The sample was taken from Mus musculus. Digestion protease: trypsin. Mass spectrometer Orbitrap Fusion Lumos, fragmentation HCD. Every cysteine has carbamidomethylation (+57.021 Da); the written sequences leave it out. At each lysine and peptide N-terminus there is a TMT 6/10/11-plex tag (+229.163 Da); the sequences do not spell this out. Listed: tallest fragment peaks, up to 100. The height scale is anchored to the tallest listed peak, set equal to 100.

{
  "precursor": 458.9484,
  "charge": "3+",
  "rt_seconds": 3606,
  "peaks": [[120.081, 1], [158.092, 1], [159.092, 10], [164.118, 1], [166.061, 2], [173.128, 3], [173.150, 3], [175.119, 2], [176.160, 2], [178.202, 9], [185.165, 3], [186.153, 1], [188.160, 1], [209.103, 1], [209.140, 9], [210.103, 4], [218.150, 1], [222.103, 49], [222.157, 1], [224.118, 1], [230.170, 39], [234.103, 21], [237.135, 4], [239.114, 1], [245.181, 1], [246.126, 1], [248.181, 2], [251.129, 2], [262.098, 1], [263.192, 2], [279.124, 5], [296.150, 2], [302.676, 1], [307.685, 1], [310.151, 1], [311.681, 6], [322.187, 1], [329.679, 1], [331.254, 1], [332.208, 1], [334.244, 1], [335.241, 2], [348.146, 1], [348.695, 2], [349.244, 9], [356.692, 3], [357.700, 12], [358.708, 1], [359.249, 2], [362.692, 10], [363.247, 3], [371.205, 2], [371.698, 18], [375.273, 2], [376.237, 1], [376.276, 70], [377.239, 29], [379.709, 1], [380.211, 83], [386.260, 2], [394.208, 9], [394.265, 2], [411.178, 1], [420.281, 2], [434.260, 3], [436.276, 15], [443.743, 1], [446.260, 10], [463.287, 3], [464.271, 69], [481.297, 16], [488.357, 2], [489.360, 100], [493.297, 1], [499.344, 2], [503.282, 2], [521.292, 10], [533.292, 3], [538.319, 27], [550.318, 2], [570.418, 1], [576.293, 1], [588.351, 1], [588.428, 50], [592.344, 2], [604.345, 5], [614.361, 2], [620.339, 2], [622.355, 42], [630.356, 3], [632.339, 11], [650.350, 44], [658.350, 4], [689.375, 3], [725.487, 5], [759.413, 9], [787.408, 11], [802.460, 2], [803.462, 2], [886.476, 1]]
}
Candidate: FSWHVIK - 99%
PTMs: only the fixed ones | Elemental formula: C62[13C]8H105N13[15N]2O13 | Monoisotopic mass: 1373.8225 Da | Protein: Glutathione reductase, mitochondrial (Gsr, P47791) | Position in protein: 116-122 | Precursor neutral mass: 1373.823 Da | Residues the ladder does not order: none
Matched peaks: y2 489.360 | y1 376.276 | b2 464.271 | y3 588.428 | b3 650.350 | a3 622.355 | cleaved tag 230.170 | b1 377.239 | a2 436.276 | b3-H2O 632.339 | b4 787.408 | imm W 159.092 | b2-H2O 446.260 | a1 349.244 | b4^2 394.208 | a4 759.413 | int. HV-CO 209.140 | y4 725.487 | int. HV 237.135 | y4^2 363.247 | y1-NH3 359.249 | b5^2 443.743 | int. SWH 411.178 | imm F 120.081 | y2^2 245.181 | y3-H2O 570.418 | b5 886.476